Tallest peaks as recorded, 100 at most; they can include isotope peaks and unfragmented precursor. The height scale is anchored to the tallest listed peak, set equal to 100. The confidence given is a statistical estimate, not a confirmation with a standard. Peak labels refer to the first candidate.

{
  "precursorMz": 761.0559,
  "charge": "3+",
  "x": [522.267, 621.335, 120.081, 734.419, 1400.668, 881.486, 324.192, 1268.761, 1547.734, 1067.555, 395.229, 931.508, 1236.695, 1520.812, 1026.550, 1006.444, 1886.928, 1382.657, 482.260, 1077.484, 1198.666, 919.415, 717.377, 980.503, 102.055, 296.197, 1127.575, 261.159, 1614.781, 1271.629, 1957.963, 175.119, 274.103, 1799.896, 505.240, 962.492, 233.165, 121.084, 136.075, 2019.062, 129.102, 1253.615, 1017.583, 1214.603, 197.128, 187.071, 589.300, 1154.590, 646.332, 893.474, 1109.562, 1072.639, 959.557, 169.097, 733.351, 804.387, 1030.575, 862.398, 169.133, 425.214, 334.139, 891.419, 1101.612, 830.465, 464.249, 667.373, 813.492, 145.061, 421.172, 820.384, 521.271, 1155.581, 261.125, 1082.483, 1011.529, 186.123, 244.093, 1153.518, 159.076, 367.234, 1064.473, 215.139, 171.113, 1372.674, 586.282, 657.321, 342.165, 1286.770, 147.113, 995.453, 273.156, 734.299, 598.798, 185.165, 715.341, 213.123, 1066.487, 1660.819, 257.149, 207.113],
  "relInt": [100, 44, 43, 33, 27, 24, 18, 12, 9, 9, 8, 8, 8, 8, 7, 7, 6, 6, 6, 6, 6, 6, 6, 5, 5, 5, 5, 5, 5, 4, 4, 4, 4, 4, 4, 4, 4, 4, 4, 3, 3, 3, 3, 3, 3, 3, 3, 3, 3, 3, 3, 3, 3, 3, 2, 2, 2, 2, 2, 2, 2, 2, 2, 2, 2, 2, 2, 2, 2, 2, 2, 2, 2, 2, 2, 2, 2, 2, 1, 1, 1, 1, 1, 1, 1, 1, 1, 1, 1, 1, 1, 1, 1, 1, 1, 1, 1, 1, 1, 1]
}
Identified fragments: 102.055 -> imm(E) | 120.081 -> imm(F) | 121.084 -> imm(F) iso1 | 136.075 -> imm(Y) | 145.061 -> int. SG | 159.076 -> int. AS | 171.113 -> int. VA | 175.119 -> y(1) | 186.123 -> int. GK | 187.071 -> int. GE | 197.128 -> a(2) | 207.113 -> b(2)-H2O | 233.165 -> int. FL-CO | 261.159 -> int. FL | 273.156 -> int. SGK | 274.103 -> int. SGE | 296.197 -> a(3) | 324.192 -> b(3) | 334.139 -> int. GEF | 367.234 -> a(4) | 395.229 -> b(4) | 421.172 -> int. FSGE | 425.214 -> y(3) | 464.249 -> b(5)-H2O | 482.260 -> b(5) | 505.240 -> y(4)-NH3 | 521.271 -> b(6)-H2O | 522.267 -> y(4) | 598.798 -> b(12)-H2O^2 | 621.335 -> y(5) | 667.373 -> b(7) | 734.419 -> y(6) | 881.486 -> y(7) | 893.474 -> b(9) | 962.492 -> b(10)-H2O | 980.503 -> b(10) | 1067.555 -> y(9) | 1109.562 -> b(11)-H2O | 1127.575 -> b(11) | 1154.590 -> y(10) | 1214.603 -> b(12) | 1253.615 -> b(13)-H2O | 1271.629 -> b(13) | 1372.674 -> a(14) | 1382.657 -> b(14)-H2O | 1400.668 -> b(14) | 1547.734 -> b(15) | 1614.781 -> y(14) | 1660.819 -> b(16) | 1799.896 -> y(16) | 1886.928 -> y(17) | 1957.963 -> y(18)
Proposed peptide: (pyro)-QLVASGKPESFSGEFLVPSYR, confident
Modified residues: cyclisation to pyroglutamate on the N-terminus
Calculated monoisotopic mass: 2280.1426 Da
Precursor error: +1.4 ppm
Bonds covered: 15 of 20
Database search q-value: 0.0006

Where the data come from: The sample was sourced from Nicotiana benthamiana. Digestion enzyme: trypsin. Fragments with a clear isotope pattern were recalculated as singly charged ions.